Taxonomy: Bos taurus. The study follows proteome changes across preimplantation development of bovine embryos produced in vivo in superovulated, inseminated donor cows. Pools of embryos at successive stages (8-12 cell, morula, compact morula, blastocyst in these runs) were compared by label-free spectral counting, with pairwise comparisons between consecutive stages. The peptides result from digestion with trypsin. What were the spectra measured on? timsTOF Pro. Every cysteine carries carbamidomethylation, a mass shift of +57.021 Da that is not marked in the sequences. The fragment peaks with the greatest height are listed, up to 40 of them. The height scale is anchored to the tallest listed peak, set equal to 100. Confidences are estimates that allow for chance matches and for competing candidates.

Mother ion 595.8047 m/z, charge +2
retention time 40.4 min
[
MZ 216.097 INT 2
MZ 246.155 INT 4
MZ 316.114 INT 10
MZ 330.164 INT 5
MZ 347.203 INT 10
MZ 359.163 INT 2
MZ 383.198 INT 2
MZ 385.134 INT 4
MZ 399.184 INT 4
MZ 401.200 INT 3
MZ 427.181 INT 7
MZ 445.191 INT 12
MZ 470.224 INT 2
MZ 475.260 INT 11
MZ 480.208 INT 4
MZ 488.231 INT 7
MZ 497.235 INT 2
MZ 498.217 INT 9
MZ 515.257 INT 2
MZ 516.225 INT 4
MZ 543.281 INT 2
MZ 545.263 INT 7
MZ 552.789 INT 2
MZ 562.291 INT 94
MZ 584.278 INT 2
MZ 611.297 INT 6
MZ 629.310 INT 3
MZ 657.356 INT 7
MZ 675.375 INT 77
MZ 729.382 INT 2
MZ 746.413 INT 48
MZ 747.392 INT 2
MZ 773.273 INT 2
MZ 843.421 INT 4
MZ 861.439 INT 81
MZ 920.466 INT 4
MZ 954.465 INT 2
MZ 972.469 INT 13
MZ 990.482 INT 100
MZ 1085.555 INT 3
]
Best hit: SLEDALSQTAR 0.99
PTMs: none
Chemical formula: C48H83N15O20
Theoretical neutral mass: 1189.5939 Da
Precursor error: +0.8 ppm
Protein match: MICOS complex subunit MIC60 (IMMT, F1MXX0)
Protein's organism: Bos taurus
Stretches of unproven order: S1-L2, A10-R11
Fragment matches:
m/z 216.097: internal-SQ
m/z 246.155: y2
m/z 316.114: internal-EDA
m/z 330.164: b3
m/z 347.203: y3
m/z 427.181: b4-H2O
m/z 445.191: b4
m/z 475.260: y4
m/z 488.231: a5
m/z 498.217: b5-H2O
m/z 516.225: b5
m/z 543.281: y10-H2O++
m/z 545.263: y5-NH3
m/z 562.291: y5
m/z 611.297: b6-H2O
m/z 629.310: b6
m/z 675.375: y6
m/z 729.382: y7-NH3
m/z 746.413: y7
m/z 843.421: y8-H2O
m/z 861.439: y8
m/z 972.469: y9-H2O
m/z 990.482: y9
m/z 1085.555: y10-H2O